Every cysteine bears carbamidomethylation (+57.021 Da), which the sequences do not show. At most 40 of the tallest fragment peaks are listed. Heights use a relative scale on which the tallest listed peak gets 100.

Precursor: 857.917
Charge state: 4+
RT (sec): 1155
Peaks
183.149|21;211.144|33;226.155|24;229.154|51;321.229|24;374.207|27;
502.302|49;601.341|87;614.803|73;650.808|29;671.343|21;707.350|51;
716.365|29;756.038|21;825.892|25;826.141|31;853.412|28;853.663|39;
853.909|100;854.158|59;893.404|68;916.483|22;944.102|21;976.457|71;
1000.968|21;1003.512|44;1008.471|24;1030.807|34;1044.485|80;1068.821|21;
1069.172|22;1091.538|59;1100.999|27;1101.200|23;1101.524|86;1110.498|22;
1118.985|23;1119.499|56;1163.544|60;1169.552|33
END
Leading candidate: KPLYPDDYVHISSKPCDLHCSTVDGQRQL (0.99)
Chemical formula: C148H230N42O48S2
Explained intensity: 80%
Bonds covered: 17 of 28
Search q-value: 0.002
Measured neutral mass: 3427.639 Da
Peaks accounted for: 601.341 is y5, 716.365 is y6, 916.483 is y8, 1003.512 is y9, 1163.544 is y10, 650.808 is y11++, 707.350 is y12++, 893.404 is y15++, 1000.968 is y17++, 1044.485 is y18++, 1169.552 is y20++, 944.102 is y24+++, 976.457 is y25+++, 1030.807 is y26+++, 825.892 is y28++++, 226.155 is b2, 502.302 is b4, 1091.538 is b9, 614.803 is b10++, 671.343 is b11++, 1008.471 is b17++, 756.038 is b19+++, 321.229 is b3-H2O, 853.412 is parent-H2O++++, 853.663 is parent-NH3++++, 183.149 is int PL-CO, 211.144 is int PL, 374.207 is int PLY, 826.141 is y28++++ 13C, 853.909 is parent-NH3++++ 13C, 854.158 is parent-NH3++++ 13C2

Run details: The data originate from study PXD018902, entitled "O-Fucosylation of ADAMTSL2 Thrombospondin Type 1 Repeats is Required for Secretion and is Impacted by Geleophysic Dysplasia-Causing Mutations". Organism: Mus musculus. Ni-NTA-purified ADAMTSL2-Myc-6xHis denatured in urea, reduced with TCEP, alkylated with iodoacetamide, digested with trypsin or chymotrypsin, ZipTip desalted; nano-LC C18 30 min gradient, Q Exactive positive mode, top-10 HCD data-dependent MS/MS. Conditions of this sample: strain: HEK293T (expression host); material: purified recombinant ADAMTSL2-Myc-6xHis protein. Peptides were produced with chymotrypsin as the protease. Precursors were fragmented using HCD; instrument: Q Exactive.